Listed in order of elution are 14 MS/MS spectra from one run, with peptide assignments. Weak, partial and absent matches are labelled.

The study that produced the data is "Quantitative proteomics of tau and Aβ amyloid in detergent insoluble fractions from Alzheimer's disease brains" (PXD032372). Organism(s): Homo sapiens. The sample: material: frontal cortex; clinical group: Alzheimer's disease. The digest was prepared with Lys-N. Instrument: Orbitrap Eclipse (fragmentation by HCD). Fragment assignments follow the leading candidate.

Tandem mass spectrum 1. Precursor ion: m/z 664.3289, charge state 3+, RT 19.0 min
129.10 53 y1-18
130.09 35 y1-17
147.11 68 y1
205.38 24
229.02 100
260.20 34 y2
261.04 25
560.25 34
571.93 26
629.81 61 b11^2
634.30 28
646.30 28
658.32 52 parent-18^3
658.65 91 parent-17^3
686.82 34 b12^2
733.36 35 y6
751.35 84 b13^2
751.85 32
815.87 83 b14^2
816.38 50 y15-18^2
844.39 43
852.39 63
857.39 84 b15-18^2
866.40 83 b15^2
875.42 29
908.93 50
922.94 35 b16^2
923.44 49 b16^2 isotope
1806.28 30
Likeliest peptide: [Carbamidomethyl]-KRGETSGRVDDNEETIK (very low) / KRGETSGRVDD[Carbamidomethyl]NEETIK (very low) / KRGETSGRVD[Carbamidomethyl]DNEETIK (very low) / KRGE[Carbamidomethyl]TSGRVDDNEETIK (very low)
The site of the modification is ambiguous.

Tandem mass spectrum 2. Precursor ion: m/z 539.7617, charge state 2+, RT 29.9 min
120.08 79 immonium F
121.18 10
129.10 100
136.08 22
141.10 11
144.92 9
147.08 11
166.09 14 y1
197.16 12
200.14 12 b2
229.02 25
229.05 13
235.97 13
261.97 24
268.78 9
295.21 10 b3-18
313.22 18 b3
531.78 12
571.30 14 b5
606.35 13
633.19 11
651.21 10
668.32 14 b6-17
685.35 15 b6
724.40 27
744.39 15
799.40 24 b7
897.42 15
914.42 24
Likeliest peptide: KAIEENNNF (low) / KALEENNNF (low)
Mass alone cannot separate the I and L versions.

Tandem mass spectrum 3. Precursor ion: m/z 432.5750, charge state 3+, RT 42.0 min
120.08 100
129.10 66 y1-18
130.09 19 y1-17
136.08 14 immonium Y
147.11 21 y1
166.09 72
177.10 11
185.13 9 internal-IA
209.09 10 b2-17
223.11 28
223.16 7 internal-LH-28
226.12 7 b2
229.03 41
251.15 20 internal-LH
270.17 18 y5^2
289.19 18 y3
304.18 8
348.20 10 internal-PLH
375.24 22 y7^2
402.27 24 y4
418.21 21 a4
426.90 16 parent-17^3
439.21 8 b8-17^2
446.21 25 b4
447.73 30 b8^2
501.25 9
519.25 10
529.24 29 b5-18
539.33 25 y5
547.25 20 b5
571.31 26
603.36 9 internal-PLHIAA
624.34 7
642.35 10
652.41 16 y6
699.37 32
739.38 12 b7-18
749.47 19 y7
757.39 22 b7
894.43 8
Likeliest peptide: KN[Ammonia-loss]GYTPLHIAAK (moderate)

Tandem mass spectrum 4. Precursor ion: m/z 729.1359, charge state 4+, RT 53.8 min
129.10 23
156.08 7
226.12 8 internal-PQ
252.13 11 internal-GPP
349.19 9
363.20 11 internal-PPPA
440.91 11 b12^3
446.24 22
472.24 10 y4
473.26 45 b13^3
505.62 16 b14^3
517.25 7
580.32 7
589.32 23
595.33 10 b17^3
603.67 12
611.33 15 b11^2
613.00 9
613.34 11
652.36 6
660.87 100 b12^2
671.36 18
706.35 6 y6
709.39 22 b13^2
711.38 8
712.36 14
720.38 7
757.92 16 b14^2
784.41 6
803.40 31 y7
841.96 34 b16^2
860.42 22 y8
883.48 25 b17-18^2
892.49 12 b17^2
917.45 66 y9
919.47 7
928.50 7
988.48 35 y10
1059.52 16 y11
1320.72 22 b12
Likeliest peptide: KPQLAQKPSQDVPPPATAAAGGPPHPQLN[Deamidated] (high)

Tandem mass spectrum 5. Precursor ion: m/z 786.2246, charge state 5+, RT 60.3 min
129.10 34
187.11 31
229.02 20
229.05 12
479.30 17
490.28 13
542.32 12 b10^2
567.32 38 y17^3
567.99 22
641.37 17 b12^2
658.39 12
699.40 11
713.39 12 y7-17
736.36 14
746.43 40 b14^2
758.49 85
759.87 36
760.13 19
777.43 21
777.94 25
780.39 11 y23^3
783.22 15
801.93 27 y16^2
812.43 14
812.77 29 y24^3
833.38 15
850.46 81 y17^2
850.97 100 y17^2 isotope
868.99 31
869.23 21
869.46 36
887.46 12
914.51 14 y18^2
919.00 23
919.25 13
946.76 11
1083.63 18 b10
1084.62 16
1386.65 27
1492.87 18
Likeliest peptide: KRLLEGSLGEPTPLPPPTSQ[Deamidated]QPPVGAPHRASGTSPLKQ (very low) / KRLLEGSLGEPTPLPPPTSQQPPVGAPHRASGTSPLKQ as its M+1 isotope (very low) / KRLLEGSLGEPTPLPPPTSQQ[Deamidated]PPVGAPHRASGTSPLKQ (very low) / KRLLEGSLGEPTPLPPPTSQQPPVGAPHRASGTSPLKQ[Deamidated] (very low)

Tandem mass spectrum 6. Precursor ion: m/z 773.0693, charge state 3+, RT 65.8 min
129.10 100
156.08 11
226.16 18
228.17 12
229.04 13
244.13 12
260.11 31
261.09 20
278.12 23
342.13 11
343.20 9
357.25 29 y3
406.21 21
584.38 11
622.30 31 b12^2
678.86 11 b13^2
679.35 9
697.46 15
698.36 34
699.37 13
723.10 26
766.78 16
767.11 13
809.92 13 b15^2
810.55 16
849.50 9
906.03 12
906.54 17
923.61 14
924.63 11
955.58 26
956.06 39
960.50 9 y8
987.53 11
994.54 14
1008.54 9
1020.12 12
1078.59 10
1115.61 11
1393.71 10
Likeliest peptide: KEQGAKVLC[Carbamidomethyl]GGDIYVPEDPKL as its M+1 isotope (low)

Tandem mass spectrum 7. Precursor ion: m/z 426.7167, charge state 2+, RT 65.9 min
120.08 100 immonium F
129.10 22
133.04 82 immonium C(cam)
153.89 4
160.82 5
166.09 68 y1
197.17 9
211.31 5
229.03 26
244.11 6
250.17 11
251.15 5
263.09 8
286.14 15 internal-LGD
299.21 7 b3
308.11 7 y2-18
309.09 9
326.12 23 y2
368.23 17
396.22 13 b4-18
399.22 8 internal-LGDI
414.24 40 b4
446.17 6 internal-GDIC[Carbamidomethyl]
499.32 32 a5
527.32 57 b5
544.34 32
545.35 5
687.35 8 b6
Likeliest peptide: KLGDIC[Carbamidomethyl]F (high) / KGVELC[Carbamidomethyl]F (very low)
More than one sequence is compatible with the scan.

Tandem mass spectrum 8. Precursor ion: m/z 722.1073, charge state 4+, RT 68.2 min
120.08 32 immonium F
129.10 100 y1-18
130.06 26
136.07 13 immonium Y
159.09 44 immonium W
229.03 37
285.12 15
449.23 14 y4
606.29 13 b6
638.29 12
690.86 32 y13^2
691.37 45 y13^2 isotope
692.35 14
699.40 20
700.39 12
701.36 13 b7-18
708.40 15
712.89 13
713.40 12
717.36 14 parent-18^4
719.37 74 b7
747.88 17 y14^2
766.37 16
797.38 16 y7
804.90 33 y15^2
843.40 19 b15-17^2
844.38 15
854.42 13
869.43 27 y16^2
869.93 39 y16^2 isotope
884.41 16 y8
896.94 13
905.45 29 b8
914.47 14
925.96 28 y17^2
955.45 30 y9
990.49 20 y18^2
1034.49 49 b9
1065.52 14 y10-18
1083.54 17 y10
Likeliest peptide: KGFSEGLWEIENNPTVKASGYQSSQK as its M+1 isotope (very high)

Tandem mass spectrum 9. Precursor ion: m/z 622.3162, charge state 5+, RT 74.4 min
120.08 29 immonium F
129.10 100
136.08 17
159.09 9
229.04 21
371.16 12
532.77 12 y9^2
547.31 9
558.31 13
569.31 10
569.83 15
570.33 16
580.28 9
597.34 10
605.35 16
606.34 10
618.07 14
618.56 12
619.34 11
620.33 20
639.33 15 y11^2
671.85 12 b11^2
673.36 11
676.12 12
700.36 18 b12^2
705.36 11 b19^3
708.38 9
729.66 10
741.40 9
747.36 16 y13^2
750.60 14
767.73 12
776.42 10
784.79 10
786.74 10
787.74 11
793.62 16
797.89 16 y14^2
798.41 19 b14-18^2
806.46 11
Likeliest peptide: KEKARDC[Carbamidomethyl]LIPMGITSENVAERFGISRE as its M+1 isotope (high)

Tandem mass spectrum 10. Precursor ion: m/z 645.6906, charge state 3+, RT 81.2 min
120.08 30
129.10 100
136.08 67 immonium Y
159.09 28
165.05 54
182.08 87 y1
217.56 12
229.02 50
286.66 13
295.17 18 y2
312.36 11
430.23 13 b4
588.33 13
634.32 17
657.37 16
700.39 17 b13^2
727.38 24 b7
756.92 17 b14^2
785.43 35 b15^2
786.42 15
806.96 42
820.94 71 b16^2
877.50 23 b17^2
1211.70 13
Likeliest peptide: KVDSPTVNTTLRSLGALY (high)

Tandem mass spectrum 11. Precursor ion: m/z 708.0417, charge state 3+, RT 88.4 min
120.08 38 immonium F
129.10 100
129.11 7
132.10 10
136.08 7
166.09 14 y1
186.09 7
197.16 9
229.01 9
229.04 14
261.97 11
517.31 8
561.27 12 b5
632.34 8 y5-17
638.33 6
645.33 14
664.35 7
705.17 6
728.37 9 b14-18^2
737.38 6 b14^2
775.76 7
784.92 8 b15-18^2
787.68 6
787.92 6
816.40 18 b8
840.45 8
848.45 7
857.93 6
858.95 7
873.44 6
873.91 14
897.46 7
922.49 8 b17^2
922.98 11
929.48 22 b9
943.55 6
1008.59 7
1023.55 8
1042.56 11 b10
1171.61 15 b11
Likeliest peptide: KAMTEPSALIEKSSIQELF (high)

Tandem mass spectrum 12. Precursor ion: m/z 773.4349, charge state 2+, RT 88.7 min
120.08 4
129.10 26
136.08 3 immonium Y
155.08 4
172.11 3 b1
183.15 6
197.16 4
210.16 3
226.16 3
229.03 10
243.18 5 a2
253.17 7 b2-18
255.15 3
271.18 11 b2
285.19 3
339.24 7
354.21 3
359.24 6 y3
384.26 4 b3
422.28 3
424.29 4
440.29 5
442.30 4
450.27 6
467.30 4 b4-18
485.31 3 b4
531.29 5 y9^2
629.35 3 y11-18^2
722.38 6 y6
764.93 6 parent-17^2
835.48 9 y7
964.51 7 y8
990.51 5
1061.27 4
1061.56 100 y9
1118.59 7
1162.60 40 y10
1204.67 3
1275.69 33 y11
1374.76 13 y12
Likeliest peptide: [Carbamyl]-KVLTPELYAELRA (high)

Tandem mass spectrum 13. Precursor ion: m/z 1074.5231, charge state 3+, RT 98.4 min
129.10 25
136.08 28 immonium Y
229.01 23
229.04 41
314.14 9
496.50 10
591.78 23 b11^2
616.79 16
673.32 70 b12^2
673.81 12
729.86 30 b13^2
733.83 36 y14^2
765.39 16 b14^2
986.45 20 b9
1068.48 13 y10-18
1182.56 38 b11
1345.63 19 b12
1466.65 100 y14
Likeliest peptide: [Carbamidomethyl]-KSPEEGAETPVYLALLPPDAEGPHGQFVSE (very low) / KSPEE[Carbamidomethyl]GAETPVYLALLPPDAEGPHGQFVSE (very low) / KSPE[Carbamidomethyl]EGAETPVYLALLPPDAEGPHGQFVSE (very low) / KSPEEGAE[Carbamidomethyl]TPVYLALLPPDAEGPHGQFVSE (very low)
The site of the modification is ambiguous.

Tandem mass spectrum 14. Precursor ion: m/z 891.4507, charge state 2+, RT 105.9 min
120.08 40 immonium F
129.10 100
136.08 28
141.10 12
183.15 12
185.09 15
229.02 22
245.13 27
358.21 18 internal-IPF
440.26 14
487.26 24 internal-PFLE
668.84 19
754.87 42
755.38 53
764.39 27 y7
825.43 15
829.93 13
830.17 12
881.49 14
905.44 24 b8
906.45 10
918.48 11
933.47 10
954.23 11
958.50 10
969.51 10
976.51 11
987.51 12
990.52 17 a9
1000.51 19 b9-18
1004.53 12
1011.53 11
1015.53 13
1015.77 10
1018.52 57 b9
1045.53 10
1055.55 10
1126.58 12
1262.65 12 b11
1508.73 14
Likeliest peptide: KEFAD[Carbamidomethyl]SLGIPFLETSA (very low) / KE[Carbamidomethyl]FADSLGIPFLETSA (very low)
The site of the modification is ambiguous.